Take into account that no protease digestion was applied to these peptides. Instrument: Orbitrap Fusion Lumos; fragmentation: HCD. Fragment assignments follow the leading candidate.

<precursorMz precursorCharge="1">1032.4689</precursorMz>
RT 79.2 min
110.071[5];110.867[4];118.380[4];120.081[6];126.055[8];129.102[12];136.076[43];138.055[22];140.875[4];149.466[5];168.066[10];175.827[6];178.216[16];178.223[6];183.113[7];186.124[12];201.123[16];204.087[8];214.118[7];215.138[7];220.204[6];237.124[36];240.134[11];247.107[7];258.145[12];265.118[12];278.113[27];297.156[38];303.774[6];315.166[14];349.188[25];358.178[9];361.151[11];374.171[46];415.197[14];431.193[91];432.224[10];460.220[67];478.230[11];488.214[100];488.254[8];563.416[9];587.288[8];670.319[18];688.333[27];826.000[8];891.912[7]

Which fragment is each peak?
374.171 → b(3)
431.193 → b(4)
488.214 → b(5)
587.288 → b(6)
688.333 → b(7)
670.319 → b(7)-18
183.113 → a(2)
460.220 → a(5)
201.123 → VT internal
214.118 → GGV internal
237.124 → TY-28 internal
240.134 → GVT-18 internal
247.107 → TY-18 internal
258.145 → GVT internal
265.118 → TY internal
278.113 → YGG internal
315.166 → GGVT internal
136.076 → immonium Y

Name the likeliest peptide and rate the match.
[-17.0265]-QVYGGVTYY
How sure: 98%
Could also be: none close

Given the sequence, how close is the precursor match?
We calculate m/z 1032.4673, so the error is +1.6 ppm.

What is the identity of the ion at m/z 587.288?
The peak at m/z 587.288 belongs to b(6), i.e. the first 6 residues (QVYGGV), charge 1+.